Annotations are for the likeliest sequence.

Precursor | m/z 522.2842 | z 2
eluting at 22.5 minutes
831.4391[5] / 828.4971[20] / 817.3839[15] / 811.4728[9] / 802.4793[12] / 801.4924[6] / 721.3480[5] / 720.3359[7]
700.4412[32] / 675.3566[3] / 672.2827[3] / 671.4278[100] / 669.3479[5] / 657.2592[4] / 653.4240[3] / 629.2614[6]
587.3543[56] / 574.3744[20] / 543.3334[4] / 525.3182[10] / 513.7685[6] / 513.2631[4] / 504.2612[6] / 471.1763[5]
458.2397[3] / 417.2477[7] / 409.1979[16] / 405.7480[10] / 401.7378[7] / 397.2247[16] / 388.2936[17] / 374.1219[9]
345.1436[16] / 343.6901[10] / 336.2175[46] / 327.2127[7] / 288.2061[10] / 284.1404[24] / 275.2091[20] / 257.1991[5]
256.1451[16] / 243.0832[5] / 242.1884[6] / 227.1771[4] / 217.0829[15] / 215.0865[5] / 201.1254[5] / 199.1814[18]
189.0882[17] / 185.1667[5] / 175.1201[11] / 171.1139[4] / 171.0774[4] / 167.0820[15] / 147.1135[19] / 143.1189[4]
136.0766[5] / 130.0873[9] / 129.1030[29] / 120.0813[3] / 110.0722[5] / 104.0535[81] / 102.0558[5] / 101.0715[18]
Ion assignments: y1-H2O 129.1030; y1-NH3 130.0873; y1 147.1135; a2 199.1814; b2 227.1771; y7++ 409.1979; y4 504.2612; p-NH3++ 513.7685; y6 720.3359; y7 817.3839
What it could be:
- LLPTDWGNK	90%
Modified residues: none
Calculated monoisotopic mass: 1042.5447 Da
Mass error: +8.7 ppm
Explained intensity: 15%
Cleavages seen: 4 of 8
Source protein: Alpha,alpha-trehalose-phosphate synthase [UDP-forming] A (DEACI_1038, A0A8S0Y270)
Order taken from the database: T4-D5, W6-N8
Probable co-eluting peptide: SEQLGLELR (2+), giving y1 175.1201; b2 217.0829; y2 288.2061; b3 345.1436; y3 417.2477; y5 587.3543; y6 700.4412; y7 828.4971

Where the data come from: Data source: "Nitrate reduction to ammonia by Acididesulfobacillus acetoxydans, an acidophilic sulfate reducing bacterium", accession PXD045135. Sample origin: Acididesulfobacillus acetoxydans. Sample details: strain: DSM 29876; material: cells; medium: anoxic basal medium with glycerol and yeast extract; time: mid-exponential phase; treatment: nitrate as electron acceptor (20 mM nitrate). Protease for the digest: trypsin. Fragmentation: HCD; instrument: Orbitrap Exploris 480.